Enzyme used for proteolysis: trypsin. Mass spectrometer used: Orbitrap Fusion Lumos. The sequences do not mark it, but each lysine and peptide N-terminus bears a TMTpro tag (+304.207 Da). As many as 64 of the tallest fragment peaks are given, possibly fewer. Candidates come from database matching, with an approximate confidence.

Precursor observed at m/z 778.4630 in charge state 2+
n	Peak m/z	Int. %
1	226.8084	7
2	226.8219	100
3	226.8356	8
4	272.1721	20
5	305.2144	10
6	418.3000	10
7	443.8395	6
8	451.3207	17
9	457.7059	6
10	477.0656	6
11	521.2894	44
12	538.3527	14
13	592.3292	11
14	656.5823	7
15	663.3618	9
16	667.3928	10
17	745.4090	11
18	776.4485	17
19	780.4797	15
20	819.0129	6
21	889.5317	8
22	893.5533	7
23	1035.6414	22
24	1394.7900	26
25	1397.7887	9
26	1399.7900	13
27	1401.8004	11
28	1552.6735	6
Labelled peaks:
451.3207: y1
538.3527: y2
667.3928: y3
780.4797: y4
1035.6414: y7
521.2894: b2
592.3292: b3
663.3618: b4
776.4485: b5
889.5317: b6
305.2144: tag ion
Proposed sequence: TN(deam)AALIESK 0.99
Modifications: deamidation on N2; Calculated monoisotopic mass: 1554.9114 Da; Intensity explained: 41%; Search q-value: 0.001; Observed mass: 1554.911 Da